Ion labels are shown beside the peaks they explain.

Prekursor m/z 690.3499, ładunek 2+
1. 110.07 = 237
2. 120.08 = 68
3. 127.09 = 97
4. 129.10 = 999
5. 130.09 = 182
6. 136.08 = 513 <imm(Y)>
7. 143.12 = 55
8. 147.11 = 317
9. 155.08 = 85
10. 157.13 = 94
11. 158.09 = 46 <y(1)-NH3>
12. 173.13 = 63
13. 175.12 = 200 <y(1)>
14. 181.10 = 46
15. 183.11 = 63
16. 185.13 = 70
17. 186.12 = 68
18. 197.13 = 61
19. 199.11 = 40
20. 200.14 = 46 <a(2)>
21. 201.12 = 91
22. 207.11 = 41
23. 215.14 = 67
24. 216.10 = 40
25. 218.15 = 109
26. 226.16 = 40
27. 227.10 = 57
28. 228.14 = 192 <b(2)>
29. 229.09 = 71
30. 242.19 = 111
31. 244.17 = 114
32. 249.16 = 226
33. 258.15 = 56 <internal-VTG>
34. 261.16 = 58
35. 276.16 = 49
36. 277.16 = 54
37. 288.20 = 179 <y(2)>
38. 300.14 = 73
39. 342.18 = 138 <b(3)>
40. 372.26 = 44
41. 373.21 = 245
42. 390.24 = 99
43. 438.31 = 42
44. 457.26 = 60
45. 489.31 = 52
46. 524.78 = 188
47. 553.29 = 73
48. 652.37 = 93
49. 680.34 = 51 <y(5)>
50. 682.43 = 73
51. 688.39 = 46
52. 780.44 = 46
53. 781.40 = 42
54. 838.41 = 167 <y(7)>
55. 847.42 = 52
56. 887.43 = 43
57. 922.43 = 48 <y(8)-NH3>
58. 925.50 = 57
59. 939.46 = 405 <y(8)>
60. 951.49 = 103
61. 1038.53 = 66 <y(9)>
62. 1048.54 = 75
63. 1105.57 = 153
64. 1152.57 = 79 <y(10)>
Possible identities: {"INNVTGTYNDLR": "confident, 99%"}
Theoretical neutral mass: 1378.6841 Da | Mass error: +0.8 ppm | Backbone bonds with an ion: 7 of 11 | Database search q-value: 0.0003 | Observed mass: 1378.685 Da

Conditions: Proteolysis was carried out with trypsin. Fragmentation type: HCD.